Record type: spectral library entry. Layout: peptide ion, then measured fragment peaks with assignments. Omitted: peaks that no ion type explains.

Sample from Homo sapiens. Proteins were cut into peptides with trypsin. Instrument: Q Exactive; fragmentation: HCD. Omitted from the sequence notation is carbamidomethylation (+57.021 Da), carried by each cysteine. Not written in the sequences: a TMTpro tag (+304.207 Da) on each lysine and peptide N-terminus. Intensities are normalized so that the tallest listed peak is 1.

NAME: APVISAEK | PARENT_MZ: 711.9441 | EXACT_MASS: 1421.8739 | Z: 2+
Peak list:
376.251 = 1.00 b1
348.256 = 0.44 a1
305.214 = 0.35 intact tag
738.431 = 0.34 y4
1047.637 = 0.31 y7
451.320 = 0.27 y1
572.372 = 0.27 b3
197.128 = 0.18 int. PV
580.363 = 0.17 y2
851.516 = 0.15 y5
685.457 = 0.14 b4
651.399 = 0.14 y3
169.134 = 0.13 int. PV-CO
544.377 = 0.11 a3
772.492 = 0.06 b5
310.212 = 0.06 int. PVI
473.304 = 0.06 b2
972.572 = 0.05 b7
657.461 = 0.05 a4
597.322 = 0.04 int. PVISAE
754.474 = 0.03 b5-H2O
843.522 = 0.03 b6
825.508 = 0.02 b6-H2O
950.577 = 0.02 y6
397.243 = 0.02 int. PVIS
468.283 = 0.02 int. PVISA
562.350 = 0.02 y2-H2O
744.492 = 0.02 a5
720.420 = 0.02 y4-H2O
Reliability: 0.99

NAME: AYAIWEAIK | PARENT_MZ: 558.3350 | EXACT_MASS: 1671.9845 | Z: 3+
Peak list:
159.092 = 1.00 immonium W
610.352 = 0.89 b3
723.436 = 0.76 b4
451.320 = 0.69 y1
539.315 = 0.34 b2
564.404 = 0.28 y2
635.441 = 0.22 y3
376.251 = 0.20 b1
305.214 = 0.14 intact tag
316.129 = 0.09 int. WE
136.076 = 0.08 immonium Y
102.055 = 0.08 immonium E
695.441 = 0.08 a4
909.509 = 0.08 b5
582.357 = 0.07 a3
764.484 = 0.07 y4
348.257 = 0.05 a1
511.320 = 0.04 a2
288.135 = 0.04 int. WE-CO
387.167 = 0.03 int. WEA
746.473 = 0.03 y4-H2O
300.171 = 0.02 int. IW
1038.556 = 0.02 b6
Reliability: 0.99